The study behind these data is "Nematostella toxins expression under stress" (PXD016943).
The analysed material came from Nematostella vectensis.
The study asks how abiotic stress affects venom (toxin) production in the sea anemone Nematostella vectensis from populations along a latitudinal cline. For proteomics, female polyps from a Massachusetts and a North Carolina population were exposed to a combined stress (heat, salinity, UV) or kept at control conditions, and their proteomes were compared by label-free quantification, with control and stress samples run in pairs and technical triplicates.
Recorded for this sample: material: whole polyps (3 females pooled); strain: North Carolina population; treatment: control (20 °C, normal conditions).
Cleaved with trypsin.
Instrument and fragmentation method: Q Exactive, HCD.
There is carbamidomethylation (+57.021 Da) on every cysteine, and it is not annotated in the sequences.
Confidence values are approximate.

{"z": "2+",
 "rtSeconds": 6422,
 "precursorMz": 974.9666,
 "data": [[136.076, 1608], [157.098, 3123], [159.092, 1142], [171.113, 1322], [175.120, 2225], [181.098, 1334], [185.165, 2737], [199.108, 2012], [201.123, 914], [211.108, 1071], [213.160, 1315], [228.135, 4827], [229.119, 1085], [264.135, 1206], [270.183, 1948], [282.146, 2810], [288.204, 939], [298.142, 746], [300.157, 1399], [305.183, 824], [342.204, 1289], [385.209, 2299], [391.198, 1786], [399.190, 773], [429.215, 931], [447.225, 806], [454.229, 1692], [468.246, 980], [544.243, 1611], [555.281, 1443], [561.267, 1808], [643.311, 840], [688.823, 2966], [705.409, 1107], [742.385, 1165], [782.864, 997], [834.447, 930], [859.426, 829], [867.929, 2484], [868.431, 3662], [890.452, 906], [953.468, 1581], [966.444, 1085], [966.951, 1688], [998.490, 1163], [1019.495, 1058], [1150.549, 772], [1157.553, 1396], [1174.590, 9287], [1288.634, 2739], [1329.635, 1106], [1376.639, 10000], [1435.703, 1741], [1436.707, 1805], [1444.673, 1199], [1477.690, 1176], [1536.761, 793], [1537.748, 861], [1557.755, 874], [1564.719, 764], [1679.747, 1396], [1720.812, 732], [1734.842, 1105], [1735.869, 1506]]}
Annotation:
175.120  y1
890.452  y7
1019.495  y8
1150.549  y9
1376.639  y11
688.823  y11²⁺
1477.690  y12
1564.719  y13
782.864  y13²⁺
1679.747  y14
157.098  b1
270.183  b2
385.209  b3
454.229  b4-H2O
555.281  b5-H2O
966.444  prec-NH3²⁺
966.951  prec-NH3²⁺ iso1
Rank 1: [Carbamyl]-LIDSTPEMESEIEKER, more likely than not